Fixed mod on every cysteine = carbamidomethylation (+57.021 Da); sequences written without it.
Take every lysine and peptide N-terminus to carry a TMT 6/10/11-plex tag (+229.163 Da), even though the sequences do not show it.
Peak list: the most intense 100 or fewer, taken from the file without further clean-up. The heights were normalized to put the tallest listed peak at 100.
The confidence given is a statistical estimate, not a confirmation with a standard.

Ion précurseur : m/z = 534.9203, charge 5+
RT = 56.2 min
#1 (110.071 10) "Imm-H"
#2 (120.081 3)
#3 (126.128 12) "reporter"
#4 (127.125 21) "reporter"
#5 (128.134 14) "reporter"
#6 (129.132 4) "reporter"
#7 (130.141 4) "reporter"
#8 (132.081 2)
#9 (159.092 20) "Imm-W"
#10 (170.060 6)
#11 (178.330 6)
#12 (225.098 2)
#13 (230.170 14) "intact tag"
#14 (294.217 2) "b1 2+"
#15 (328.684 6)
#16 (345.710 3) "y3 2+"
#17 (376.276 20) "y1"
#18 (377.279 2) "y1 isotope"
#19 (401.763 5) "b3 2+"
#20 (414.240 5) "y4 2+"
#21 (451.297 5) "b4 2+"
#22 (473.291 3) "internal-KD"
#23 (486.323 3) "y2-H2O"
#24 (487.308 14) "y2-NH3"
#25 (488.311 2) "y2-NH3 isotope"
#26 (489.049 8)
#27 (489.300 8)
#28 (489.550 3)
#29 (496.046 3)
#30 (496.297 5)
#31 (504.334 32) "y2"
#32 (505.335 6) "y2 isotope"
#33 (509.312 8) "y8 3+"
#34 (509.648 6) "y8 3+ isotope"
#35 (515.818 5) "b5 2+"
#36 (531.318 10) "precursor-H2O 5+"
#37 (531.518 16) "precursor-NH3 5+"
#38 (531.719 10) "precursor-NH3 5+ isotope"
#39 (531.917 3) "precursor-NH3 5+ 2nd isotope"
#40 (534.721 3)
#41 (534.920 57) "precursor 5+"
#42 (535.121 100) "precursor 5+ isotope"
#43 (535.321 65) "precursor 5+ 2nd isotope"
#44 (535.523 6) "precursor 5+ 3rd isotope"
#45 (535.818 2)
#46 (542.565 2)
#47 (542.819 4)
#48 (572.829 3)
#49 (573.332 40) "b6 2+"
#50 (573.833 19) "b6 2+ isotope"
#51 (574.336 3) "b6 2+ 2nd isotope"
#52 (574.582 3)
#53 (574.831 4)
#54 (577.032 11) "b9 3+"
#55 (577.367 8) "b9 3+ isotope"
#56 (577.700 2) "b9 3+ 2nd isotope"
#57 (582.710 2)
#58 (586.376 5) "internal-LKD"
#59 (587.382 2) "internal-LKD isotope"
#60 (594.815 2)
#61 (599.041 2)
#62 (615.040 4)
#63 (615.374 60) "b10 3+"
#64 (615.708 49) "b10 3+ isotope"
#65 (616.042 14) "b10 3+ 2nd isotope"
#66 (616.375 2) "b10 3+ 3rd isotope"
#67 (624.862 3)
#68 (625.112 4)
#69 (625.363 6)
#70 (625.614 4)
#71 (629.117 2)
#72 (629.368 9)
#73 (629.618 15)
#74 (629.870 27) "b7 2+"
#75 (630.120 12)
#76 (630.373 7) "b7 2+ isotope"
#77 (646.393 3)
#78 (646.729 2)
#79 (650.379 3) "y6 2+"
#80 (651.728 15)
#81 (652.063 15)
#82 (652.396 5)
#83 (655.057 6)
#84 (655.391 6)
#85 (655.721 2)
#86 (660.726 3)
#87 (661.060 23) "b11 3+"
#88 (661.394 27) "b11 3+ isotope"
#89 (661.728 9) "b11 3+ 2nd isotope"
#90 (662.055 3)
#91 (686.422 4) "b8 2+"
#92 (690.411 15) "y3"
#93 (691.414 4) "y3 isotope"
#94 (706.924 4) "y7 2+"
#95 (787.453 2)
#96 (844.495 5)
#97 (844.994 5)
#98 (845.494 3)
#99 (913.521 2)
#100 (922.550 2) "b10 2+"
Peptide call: KQSVEDILKDHWQK
Probability correct: 99%
Chemical formula: C110[13C]16H204N26[15N]4O32; Calculated monoisotopic mass: 2669.5676 Da; Mass error: -0.9 ppm; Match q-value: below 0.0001; Protein match: Phosphoglucomutase-1 (PGM1, P36871); Position in protein: 406-419; Precursor neutral mass: 2669.565 Da

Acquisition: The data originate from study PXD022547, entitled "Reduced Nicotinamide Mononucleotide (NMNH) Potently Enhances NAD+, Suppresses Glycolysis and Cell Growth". Sample source (organism): Homo sapiens. Sample conditions: material: cultured cells. The sample was digested using trypsin. MS2 spectra: HCD, acquired on Orbitrap Fusion Lumos.